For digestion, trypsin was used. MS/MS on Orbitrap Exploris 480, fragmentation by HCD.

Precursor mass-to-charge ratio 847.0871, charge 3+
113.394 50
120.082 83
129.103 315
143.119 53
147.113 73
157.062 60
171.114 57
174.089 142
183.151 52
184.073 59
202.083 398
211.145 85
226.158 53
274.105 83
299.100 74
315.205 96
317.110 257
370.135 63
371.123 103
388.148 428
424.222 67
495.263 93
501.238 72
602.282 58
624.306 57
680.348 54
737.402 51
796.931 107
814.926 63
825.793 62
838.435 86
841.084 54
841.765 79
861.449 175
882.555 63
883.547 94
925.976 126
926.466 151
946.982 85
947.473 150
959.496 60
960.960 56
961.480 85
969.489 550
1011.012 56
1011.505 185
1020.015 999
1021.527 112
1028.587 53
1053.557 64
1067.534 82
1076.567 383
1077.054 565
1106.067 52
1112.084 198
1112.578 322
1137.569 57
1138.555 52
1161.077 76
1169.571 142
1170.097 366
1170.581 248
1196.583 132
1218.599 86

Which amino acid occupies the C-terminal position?
That is lysine (K).

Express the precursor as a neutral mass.
Evaluating 3 × (m/z − 1.00728) gives 2538.239 Da.

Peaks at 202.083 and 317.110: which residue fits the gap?
A gap of 115.027 fits aspartate (D), residue mass 115.027.

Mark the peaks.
[(147.113, "y1+"), (424.222, "y3+"), (495.263, "y4+"), (624.306, "y5+"), (796.931, "y13++"), (861.449, "y14++"), (925.976, "y15++"), (969.489, "y16++"), (1020.015, "y17++"), (1076.567, "y18++"), (1112.084, "y19++"), (1169.571, "y20++"), (202.083, "b2+"), (317.110, "b3+"), (388.148, "b4+"), (501.238, "b5+"), (602.282, "b6+"), (129.103, "y1-H2O+"), (737.402, "y12-H2O++"), (960.960, "y16-NH3++"), (1011.012, "y17-H2O++"), (1011.505, "y17-NH3++"), (1067.534, "y18-H2O++"), (1161.077, "y20-NH3++"), (184.073, "b2-H2O+"), (299.100, "b3-H2O+"), (370.135, "b4-H2O+"), (371.123, "b4-NH3+"), (174.089, "a2+"), (841.084, "parent-H2O+++"), (274.105, "int. SDA"), (1112.578, "y19++ 13C")]

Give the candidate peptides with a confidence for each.
NSDALTSEETNNIRKELEANYK
P(correct): 99%

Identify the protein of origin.
Small ribosomal subunit protein uS13 (rpsM, A0A4P6HQJ0, Solidesulfovibrio carbinolicus), residues 44 to 65.

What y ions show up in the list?
y1, y3, y4, y5, y13, y14, y15, y16, y17, y18, y19 and y20.